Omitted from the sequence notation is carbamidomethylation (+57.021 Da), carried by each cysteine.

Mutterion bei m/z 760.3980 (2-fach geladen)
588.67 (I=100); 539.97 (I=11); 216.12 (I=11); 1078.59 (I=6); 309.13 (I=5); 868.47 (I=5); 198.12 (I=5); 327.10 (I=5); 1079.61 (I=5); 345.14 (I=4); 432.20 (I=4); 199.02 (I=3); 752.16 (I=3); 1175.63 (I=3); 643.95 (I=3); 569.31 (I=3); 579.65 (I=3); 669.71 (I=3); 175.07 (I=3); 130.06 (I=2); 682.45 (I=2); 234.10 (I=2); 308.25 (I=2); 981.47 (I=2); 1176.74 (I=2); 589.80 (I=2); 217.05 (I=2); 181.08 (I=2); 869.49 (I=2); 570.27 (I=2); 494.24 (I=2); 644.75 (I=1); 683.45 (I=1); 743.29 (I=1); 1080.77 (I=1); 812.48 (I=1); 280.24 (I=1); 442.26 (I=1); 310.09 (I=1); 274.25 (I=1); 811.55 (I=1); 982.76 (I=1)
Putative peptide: (+42.01)-SSQPPLGEIHSAVR
Probability correct: 99%
Other candidates: n/a
Modifications: acetylation on the N-terminus; Elemental formula: C65H106N20O22; Calculated mass: 1518.7791 Da; Explained intensity: 67%; Bond coverage: 7 of 13; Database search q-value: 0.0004
Fragment matches:
  588.67 y11²⁺ or b11²⁺
  539.97 y10²⁺
  1078.59 y10
  868.47 y8
  327.10 b3-H2O
  1079.61 y10 iso1
  432.20 y4
  569.31 y5
  175.07 y1
  130.06 b1
  682.45 y6
  869.49 y8 iso1

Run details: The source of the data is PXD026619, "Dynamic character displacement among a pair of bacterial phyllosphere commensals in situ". The study covers Rhizobium sp. Leaf68 and Sphingomonas sp. Leaf257. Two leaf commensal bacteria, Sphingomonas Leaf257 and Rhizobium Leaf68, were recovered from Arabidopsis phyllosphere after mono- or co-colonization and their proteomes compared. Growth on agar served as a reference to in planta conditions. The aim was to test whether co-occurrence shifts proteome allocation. Protease: trypsin. These are HCD spectra acquired on Orbitrap Fusion. Expect fragment mass errors of up to 0.5 m/z.